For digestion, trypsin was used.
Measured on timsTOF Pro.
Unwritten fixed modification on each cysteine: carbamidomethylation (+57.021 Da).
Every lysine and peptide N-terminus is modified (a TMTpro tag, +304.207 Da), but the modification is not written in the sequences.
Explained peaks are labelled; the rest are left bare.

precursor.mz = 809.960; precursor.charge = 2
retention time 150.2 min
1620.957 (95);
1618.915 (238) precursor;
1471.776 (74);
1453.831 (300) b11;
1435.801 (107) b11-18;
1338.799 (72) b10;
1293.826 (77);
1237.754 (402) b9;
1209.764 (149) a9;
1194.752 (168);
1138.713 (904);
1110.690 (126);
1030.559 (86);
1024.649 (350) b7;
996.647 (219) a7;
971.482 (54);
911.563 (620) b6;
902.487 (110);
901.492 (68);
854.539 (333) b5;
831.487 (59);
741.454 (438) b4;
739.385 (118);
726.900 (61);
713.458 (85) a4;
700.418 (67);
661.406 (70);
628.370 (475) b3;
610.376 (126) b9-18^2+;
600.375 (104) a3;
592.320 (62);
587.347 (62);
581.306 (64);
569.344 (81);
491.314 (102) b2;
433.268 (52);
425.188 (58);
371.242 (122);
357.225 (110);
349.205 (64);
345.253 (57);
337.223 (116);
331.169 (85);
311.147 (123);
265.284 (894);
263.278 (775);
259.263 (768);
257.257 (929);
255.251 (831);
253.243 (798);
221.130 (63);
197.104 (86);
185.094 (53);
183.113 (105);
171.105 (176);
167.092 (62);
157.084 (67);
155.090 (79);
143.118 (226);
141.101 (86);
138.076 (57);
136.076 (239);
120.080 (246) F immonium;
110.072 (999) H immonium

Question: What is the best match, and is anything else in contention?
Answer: VSHLLGINVTDF
Confidence: confident

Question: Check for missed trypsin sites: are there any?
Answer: No missed sites.

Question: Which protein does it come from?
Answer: Myosin-9 (H671_2g5970, A0A061IEH1), residues 374 to 385; number of other genes with the same peptide: 2.